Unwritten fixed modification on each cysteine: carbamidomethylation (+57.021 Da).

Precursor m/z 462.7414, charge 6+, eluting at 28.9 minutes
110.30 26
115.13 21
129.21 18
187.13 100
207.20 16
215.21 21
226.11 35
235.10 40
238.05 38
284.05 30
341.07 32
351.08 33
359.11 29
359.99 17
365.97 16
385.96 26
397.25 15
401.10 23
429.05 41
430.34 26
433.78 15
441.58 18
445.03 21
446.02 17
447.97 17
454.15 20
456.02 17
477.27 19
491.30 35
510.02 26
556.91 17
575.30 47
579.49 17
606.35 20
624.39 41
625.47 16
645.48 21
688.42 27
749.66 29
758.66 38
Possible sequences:
* TLPHQGAPGTAPQPPHVQPHVPAGDHK (90%)
PTMs: none
Formula: C123H187N39O35
Calculated mass: 2770.4052 Da
Share of listed intensity explained: 34%
Cleavages seen: 4 of 26
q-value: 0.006
Protein: Sec-independent protein translocase protein TatA (tatA, A9W7L6)
Fragment ions: 110.30 -> imm(H), 129.21 -> y1-H2O+, 187.13 -> a2+, 215.21 -> b2+, 284.05 -> y2+ or a3+, 430.34 -> b9++, 606.35 -> y6-H2O+ or a6+, 624.39 -> y6+, 625.47 -> y6+ isotope, 688.42 -> b7-NH3+, 758.66 -> y14++

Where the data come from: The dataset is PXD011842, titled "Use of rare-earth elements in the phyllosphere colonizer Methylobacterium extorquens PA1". organism=Methylorubrum extorquens PA1. Experimental condition: strain: PA1; material: bacterial cells. Digestion protease: trypsin. Instrument: Orbitrap Fusion; fragmentation: HCD. Low-resolution MS/MS; allow 0.5 m/z on fragment masses.